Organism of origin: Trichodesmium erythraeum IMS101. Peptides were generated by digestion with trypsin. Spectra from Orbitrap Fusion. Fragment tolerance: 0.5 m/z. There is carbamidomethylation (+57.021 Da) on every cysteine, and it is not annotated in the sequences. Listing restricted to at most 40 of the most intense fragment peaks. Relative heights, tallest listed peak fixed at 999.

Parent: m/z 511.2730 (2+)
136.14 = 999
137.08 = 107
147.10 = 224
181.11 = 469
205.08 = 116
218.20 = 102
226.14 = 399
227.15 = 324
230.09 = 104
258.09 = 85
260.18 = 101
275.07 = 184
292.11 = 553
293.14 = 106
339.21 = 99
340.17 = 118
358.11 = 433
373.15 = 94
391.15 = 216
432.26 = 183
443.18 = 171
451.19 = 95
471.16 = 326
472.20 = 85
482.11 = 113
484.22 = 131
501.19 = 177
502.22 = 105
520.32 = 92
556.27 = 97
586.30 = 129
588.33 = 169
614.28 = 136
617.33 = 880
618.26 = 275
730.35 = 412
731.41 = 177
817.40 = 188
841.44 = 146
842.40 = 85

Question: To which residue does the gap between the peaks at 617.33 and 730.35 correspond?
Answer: The observed gap, 113.02, agrees with the residue mass of leucine or isoleucine (L/I), 113.08.

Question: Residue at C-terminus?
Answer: That is lysine (K).

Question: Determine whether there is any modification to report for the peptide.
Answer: Negative.

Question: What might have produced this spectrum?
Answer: YQIPEMLK - 0.99

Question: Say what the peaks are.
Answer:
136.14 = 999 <n/a>
137.08 = 107 <n/a>
147.10 = 224 <y1>
181.11 = 469 <n/a>
205.08 = 116 <n/a>
218.20 = 102 <n/a>
226.14 = 399 <n/a>
227.15 = 324 <n/a>
230.09 = 104 <n/a>
258.09 = 85 <n/a>
260.18 = 101 <y2>
275.07 = 184 <b2-NH3>
292.11 = 553 <b2>
293.14 = 106 <n/a>
339.21 = 99 <n/a>
340.17 = 118 <n/a>
358.11 = 433 <n/a>
373.15 = 94 <y3-H2O>
391.15 = 216 <y3>
432.26 = 183 <n/a>
443.18 = 171 <n/a>
451.19 = 95 <n/a>
471.16 = 326 <n/a>
472.20 = 85 <n/a>
482.11 = 113 <n/a>
484.22 = 131 <b4-H2O>
501.19 = 177 <n/a>
502.22 = 105 <n/a>
520.32 = 92 <y4>
556.27 = 97 <n/a>
586.30 = 129 <n/a>
588.33 = 169 <n/a>
614.28 = 136 <b5-NH3>
617.33 = 880 <y5>
618.26 = 275 <y5 isotope>
730.35 = 412 <y6>
731.41 = 177 <y6 isotope>
817.40 = 188 <n/a>
841.44 = 146 <y7-NH3>
842.40 = 85 <y7-NH3 isotope>

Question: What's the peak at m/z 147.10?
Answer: Peak at m/z 147.10, assigned y1: the last residue (K), charge 1+.